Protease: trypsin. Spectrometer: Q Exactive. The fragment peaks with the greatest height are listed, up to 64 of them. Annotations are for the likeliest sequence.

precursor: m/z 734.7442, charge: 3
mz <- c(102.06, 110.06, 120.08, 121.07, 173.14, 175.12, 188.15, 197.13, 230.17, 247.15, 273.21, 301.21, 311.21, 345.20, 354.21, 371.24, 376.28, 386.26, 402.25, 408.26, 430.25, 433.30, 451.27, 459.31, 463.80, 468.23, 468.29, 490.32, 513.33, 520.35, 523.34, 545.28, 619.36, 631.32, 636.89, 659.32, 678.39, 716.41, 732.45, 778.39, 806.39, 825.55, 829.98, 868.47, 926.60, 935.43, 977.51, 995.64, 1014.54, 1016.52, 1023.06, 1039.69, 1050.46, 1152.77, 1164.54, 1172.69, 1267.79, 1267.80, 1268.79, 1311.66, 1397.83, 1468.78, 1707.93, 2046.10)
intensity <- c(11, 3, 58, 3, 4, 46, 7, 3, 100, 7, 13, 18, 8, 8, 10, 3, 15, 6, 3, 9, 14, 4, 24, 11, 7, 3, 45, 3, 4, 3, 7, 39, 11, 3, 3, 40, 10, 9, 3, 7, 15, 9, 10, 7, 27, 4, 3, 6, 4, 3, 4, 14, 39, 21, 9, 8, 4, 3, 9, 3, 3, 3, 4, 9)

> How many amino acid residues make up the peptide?
Its length is 15 residues.

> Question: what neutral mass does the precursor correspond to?
First m/z − 1.00728, then × 3: 2201.211 Da.

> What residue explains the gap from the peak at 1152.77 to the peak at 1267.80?
A difference of 115.03 is observed; it matches aspartate (D), residue mass 115.03.

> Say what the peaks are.
y1 +R 175.12, y3 +PV 371.24, y4 +P 468.29, y5 +K[TMT6plex] 825.55, y6 +T 926.60, y6²⁺ 463.80, y7 +I 1039.69, y7²⁺ 520.35, y8 +I 1152.77, y9 +D 1267.80, b1 +[TMT6plex]-A 301.21, b2 +E 430.25, b3 +D 545.28, b4 +N 659.32, b5 +F 806.39, b6 +E 935.43, b7 +D 1050.46, y3-NH3 354.21, y4-NH3 451.27, a1 273.21, a2 402.25, a4 631.32, a5 778.39, PV internal 197.13, TK[TMT6plex] internal 459.31, imm. E 102.06, imm. F 120.08, tag ion 230.17

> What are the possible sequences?
[TMT6plex]-AEDNFEDIITK[TMT6plex]PPVR (firm)

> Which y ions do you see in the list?
y1, y3, y4, y5, y6, y7, y8 and y9.